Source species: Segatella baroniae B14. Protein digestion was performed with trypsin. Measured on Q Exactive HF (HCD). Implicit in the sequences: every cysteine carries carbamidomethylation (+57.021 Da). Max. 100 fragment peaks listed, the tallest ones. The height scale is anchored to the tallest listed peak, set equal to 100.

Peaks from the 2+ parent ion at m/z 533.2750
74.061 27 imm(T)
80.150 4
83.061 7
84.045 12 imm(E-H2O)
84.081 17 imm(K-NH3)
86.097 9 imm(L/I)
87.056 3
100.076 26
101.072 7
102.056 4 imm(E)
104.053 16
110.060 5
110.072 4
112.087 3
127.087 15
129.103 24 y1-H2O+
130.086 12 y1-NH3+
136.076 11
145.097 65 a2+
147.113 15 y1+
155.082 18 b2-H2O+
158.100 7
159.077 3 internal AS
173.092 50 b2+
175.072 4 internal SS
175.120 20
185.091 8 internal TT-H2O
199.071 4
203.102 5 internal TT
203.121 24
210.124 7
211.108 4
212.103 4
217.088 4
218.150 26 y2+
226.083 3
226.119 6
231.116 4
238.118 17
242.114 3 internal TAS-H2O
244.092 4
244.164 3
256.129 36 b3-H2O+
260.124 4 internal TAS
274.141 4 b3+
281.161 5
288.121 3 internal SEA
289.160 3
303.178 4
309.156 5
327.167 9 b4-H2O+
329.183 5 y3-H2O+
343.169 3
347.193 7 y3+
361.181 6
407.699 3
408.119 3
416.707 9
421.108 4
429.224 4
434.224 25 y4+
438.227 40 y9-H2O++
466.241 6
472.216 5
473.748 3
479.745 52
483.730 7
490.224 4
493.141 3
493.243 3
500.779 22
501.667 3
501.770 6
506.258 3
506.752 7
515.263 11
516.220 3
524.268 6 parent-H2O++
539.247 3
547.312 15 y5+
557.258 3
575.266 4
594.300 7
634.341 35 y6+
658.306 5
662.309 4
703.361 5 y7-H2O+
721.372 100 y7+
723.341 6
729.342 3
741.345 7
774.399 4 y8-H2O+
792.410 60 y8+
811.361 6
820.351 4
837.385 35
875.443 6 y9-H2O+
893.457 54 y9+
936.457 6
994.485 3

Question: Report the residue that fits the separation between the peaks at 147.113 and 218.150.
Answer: The observed gap, 71.037, agrees with the residue mass of alanine (A), 71.037.

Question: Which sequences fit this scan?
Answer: ATTASSLSEAK
Match confidence: high
Probable co-eluting peptide: MVNEQYQR [z=2] - y1+ 175.120, b2+ 231.116, y2+ 303.178, y3+ 466.241, y4+ 594.300, y5+ 723.341, y6+ 837.385, y7+ 936.457